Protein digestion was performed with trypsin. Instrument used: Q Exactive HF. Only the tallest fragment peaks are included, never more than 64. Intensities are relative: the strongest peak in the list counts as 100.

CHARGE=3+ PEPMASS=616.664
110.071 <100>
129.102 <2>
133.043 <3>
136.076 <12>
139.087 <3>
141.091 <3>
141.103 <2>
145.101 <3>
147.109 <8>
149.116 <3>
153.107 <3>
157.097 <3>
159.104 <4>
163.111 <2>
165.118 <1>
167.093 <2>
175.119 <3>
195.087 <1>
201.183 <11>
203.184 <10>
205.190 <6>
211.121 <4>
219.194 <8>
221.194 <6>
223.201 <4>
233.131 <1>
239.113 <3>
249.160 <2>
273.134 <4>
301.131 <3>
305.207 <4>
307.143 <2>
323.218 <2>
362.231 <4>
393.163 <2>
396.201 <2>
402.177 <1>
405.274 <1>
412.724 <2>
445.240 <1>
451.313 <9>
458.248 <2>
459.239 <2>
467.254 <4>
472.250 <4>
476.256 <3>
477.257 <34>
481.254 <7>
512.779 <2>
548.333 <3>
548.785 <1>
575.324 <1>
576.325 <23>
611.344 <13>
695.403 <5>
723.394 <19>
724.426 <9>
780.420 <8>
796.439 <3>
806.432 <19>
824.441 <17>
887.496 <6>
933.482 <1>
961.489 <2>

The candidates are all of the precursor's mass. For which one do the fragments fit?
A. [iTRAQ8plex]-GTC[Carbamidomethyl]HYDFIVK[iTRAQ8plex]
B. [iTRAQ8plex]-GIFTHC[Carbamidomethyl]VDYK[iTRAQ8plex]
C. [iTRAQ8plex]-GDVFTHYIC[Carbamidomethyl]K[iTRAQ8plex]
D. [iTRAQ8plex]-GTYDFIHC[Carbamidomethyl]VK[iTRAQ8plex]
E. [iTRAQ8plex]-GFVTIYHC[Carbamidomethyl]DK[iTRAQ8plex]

The answer is C.

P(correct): 99%
Labelled peaks:
110.071: Imm-H
477.257: b2
576.325: b3
806.432: b5-18
723.394: b4
824.441: b5
611.344: y2
136.076: Imm-Y
724.426: y3
451.313: y1
481.254: b6(2+)
887.496: y4
305.207: cleaved tag
472.250: b6-18(2+)
362.231: b1
796.439: a5
239.113: TH internal
133.043: Imm-C(cam)
548.333: a3
961.489: b6
459.239: b2-18
512.779: y5(2+)
402.177: THY internal